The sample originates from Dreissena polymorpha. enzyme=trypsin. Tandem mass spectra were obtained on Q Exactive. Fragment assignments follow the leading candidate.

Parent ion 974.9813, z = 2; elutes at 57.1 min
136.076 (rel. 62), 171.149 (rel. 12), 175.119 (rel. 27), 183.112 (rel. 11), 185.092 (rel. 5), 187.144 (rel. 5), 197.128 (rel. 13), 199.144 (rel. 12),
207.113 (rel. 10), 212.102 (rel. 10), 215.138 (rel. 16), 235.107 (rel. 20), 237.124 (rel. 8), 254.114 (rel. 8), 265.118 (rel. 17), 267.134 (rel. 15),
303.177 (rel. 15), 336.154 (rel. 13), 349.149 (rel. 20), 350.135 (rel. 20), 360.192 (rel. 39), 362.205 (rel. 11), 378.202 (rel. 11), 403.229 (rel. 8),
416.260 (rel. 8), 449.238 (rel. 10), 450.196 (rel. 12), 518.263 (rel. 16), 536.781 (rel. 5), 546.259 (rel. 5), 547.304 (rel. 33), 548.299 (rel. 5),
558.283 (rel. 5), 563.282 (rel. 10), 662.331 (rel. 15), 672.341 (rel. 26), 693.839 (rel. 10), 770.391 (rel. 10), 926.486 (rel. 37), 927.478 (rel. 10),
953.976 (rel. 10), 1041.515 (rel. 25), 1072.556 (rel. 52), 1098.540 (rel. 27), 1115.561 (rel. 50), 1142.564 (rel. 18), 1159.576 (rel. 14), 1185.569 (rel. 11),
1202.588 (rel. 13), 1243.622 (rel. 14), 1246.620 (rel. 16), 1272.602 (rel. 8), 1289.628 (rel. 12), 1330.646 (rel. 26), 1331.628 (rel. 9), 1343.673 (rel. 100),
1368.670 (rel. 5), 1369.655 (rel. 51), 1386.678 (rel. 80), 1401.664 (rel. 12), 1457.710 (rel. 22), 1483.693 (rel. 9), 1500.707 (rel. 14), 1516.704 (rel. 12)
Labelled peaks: y1 (175.119), y3 (303.177), y4 (416.260), y5 (547.304), y6 (662.331), y10 (1115.561), y10++ (558.283), y11 (1202.588), y12 (1289.628), y13 (1386.678), y13++ (693.839), y14 (1500.707), b2 (215.138), b3 (378.202), b4 (449.238), b5 (563.282), y11-NH3 (1185.569), y12-NH3 (1272.602), y13-H2O (1368.670), y13-NH3 (1369.655), y14-NH3 (1483.693), b2-H2O (197.128), b3-H2O (360.192), b5-NH3 (546.259), a2 (187.144), int(PS) (185.092), int(YA-CO) (207.113), int(NP) (212.102), int(YA) (235.107), int(TY-CO) (237.124), int(TY) (265.118), int(TYA) (336.154), int(YAN) (349.149), int(TYAN) (450.196), immonium Y (136.076)
Best match: ITYANPSSPNAK[Carbamyl]DMLGAR
Posterior probability: 90%
Modified residues: carbamylation on K12
Elemental formula: C82H133N25O28S
Precursor mass error: +0.4 ppm
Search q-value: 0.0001
Precursor neutral mass: 1947.948 Da